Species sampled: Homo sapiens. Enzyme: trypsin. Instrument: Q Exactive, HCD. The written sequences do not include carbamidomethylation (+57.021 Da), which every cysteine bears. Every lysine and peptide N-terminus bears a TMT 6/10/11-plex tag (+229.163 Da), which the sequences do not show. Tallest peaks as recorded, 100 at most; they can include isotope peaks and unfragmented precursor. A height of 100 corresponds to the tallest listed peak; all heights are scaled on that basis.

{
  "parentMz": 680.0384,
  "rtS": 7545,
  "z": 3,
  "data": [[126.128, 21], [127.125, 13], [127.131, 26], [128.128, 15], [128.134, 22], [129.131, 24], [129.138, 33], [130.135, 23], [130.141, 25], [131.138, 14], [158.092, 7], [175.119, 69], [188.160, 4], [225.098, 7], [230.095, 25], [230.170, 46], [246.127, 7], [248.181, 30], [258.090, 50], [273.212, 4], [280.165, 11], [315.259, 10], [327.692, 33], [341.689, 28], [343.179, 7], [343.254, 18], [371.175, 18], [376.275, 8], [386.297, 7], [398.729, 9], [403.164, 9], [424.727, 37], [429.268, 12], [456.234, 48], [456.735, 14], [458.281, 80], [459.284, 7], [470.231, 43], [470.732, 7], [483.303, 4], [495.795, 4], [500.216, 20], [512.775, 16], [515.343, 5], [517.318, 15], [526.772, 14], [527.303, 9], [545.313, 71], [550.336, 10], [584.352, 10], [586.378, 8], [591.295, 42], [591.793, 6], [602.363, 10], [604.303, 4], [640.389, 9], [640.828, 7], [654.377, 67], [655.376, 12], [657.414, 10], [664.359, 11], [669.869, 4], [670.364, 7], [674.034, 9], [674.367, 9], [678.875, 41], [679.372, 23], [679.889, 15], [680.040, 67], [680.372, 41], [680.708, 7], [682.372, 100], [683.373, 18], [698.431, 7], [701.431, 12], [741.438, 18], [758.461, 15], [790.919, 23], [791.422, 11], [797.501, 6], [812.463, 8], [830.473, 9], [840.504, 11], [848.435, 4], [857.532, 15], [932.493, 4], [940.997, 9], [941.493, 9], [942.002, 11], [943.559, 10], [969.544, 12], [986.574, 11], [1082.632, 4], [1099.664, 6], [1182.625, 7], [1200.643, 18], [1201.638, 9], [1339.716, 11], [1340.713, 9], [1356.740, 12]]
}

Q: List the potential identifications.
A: LDSHPCLEVTAAALRR
Estimated confidence: almost certain, 99%

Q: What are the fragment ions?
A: b4 = 682.372; b2 = 458.281; b3 = 545.313; y1 = 175.119; a4 = 654.377; prec+++ = 680.040; PC internal = 258.090; tag ion = 230.170; b6++ = 470.231; b8++ = 591.295; prec+++ isotope = 680.372; reporter ion = 129.138; b4++ = 341.689; reporter ion = 127.131; reporter ion = 130.141; PC-CO internal = 230.095; reporter ion = 129.131; reporter ion = 130.135; y14++ = 790.919; reporter ion = 128.134; reporter ion = 126.128; PCLE internal = 500.216; b4 isotope = 683.373; b1 = 343.254; y7-NH3 = 741.438; PCL internal = 371.175; reporter ion = 128.128; y8 = 857.532; y7 = 758.461; a3 = 517.318; reporter ion = 131.138; b7++ = 526.772; reporter ion = 127.125; y8++ = 429.268; y9-NH3 = 969.544; a4 isotope = 655.376; y12 = 1356.740; b4-H2O = 664.359; y9 = 986.574; y8-NH3 = 840.504; y12-NH3 = 1339.716; y14++ isotope = 791.422; y10++ = 550.336; a1 = 315.259; y6 = 657.414; y12-NH3 isotope = 1340.713; prec-H2O+++ = 674.034; y6-NH3 = 640.389; CLE internal = 403.164; prec-H2O+++ isotope = 674.367; b3-H2O = 527.303; y5 = 586.378; b2 isotope = 459.284; b6++ isotope = 470.732; prec+++ 2nd isotope = 680.708; y12-NH3++ = 670.364; SH internal = 225.098; y1-NH3 = 158.092; b9++ = 640.828; y10 = 1099.664; b8++ isotope = 591.793; y4 = 515.343; y15++ = 848.435; y12-H2O++ = 669.869; b15++ = 932.493; y10-NH3 = 1082.632

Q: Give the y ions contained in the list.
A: y1, y4, y5, y6, y7, y8, y9, y10, y12, y14 and y15.

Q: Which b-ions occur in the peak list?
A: b1, b2, b3, b4, b6, b7, b8, b9 and b15.

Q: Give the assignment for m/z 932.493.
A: m/z 932.493 is assigned as b15++, that is, the first 15 residues (LDSHPCLEVTAAALR), charge 2+.

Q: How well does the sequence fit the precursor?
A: Calculation gives m/z 680.0404, hence an error of -2.9 ppm.